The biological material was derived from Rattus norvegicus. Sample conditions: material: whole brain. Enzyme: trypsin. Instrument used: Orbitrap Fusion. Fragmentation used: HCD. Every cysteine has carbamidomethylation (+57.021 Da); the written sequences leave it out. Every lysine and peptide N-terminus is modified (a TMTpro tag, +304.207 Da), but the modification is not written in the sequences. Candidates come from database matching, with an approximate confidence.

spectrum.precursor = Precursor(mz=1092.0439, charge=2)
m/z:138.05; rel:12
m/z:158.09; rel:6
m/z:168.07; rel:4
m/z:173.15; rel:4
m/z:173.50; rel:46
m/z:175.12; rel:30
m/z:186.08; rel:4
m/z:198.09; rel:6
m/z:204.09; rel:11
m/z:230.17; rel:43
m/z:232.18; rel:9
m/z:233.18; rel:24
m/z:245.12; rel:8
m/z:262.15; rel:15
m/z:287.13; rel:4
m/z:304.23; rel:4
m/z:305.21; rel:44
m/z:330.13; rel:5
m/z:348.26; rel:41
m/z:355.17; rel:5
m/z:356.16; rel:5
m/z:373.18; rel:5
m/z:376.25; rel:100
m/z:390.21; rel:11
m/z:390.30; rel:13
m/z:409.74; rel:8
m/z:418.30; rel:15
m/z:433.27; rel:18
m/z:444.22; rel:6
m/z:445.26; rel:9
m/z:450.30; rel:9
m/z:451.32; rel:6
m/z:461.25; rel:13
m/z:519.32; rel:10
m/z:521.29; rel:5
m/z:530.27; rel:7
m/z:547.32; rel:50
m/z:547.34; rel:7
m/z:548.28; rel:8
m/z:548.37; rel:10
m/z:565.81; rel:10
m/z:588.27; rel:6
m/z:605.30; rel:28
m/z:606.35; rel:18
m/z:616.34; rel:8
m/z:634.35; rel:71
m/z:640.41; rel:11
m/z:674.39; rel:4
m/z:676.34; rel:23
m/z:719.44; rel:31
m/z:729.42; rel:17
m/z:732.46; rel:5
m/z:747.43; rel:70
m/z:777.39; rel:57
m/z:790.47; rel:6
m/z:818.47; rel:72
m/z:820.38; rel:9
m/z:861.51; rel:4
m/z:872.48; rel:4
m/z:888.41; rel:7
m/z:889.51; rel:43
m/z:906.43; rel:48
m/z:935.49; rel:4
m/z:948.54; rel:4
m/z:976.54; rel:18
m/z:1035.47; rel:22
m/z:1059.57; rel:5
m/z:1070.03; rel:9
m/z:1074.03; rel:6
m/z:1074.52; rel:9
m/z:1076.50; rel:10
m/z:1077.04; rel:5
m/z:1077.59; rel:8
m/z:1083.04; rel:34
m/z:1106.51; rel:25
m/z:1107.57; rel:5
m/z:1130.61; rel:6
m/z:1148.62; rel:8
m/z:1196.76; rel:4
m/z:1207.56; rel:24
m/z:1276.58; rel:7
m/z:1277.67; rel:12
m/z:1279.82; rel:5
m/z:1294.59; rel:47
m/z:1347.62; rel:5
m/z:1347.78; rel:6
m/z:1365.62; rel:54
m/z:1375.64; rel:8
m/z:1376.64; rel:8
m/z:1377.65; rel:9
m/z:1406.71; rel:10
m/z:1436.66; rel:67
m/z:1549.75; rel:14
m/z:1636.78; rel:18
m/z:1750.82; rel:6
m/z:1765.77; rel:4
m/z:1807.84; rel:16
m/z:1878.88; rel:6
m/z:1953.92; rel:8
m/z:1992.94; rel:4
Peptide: AGNSLAASTAEETAGSAQSR
Probability: 0.99
Competing matches: n/a
Mods: only the fixed ones | Calculated mass: 2182.0787 Da | Precursor mass error: -2.5 ppm | Intensity explained: 76% | Cleavages seen: 19 of 19 | Source protein: Laminin subunit beta-2 (Lamb2, P15800) | Neutral mass: 2182.073 Da
Matched peaks:
  158.09 y1-NH3
  175.12 y1
  245.12 y2-NH3
  262.15 y2
  287.13 internal SAQ
  305.21 whole tag
  330.13 internal AEE
  348.26 a1
  373.18 y3-NH3
  376.25 b1
  390.21 y3
  433.27 b2
  444.22 y4-NH3
  461.25 y4
  519.32 a3
  530.27 y5-H2O
  547.32 b3
  548.28 y5
  588.27 y6-NH3
  605.30 y6
  606.35 a4
  616.34 b4-H2O
  634.35 b4
  676.34 y7
  719.44 a5
  729.42 b5-H2O
  747.43 b5
  777.39 y8
  790.47 a6
  818.47 b6
  861.51 a7
  872.48 b7-NH3
  888.41 y9-H2O
  889.51 b7
  906.43 y9
  948.54 a8
  976.54 b8
  1035.47 y10
  1059.57 b9-H2O
  1077.59 b9
  1083.04 prec-H2O^2
  1106.51 y11
  1130.61 b10-H2O
  1148.62 b10
  1207.56 y12
  1276.58 y13-H2O
  1277.67 b11
  1294.59 y13
  1347.62 y14-H2O
  1365.62 y14
  1406.71 b12
  1436.66 y15
  1549.75 y16
  1636.78 y17
  1750.82 y18
  1807.84 y19